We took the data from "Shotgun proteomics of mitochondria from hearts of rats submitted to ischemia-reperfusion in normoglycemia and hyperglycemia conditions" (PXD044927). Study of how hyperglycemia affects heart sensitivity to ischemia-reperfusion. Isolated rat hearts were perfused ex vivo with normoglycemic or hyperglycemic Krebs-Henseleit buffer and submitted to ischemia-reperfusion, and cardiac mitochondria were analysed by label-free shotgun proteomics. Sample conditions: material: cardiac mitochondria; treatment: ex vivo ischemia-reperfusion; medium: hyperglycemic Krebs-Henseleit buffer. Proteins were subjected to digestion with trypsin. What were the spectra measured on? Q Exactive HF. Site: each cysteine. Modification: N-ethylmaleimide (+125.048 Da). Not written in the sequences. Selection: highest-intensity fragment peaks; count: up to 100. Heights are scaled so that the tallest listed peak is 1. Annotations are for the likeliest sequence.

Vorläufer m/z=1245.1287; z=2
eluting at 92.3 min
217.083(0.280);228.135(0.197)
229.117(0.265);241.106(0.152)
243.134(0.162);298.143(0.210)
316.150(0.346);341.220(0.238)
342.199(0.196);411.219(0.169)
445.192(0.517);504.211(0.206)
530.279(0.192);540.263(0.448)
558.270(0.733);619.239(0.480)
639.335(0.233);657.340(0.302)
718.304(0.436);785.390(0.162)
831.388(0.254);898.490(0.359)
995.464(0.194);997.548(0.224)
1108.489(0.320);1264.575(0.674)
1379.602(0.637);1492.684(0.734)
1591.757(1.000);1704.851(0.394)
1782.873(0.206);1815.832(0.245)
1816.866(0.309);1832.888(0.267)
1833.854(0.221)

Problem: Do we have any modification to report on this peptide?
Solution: Negative.

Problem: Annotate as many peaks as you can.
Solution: 217.083 (b2), 228.135 (int(VQ)), 229.117 (int(EV)), 243.134 (int(EL)), 298.143 (b3-H2O), 316.150 (b3), 342.199 (int(VEL)), 445.192 (b4), 504.211 (y3), 530.279 (a5), 540.263 (b5-H2O), 558.270 (b5), 619.239 (y4), 639.335 (b6-H2O), 657.340 (b6), 718.304 (y5), 785.390 (b7), 831.388 (y6), 898.490 (b8), 997.548 (b9), 1108.489 (y8), 1264.575 (y10), 1379.602 (y11), 1492.684 (y12), 1591.757 (y13), 1704.851 (y14), 1832.888 (y15)

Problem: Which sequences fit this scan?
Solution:
  SEVELVQIVIDGVNYLVDCEK	99%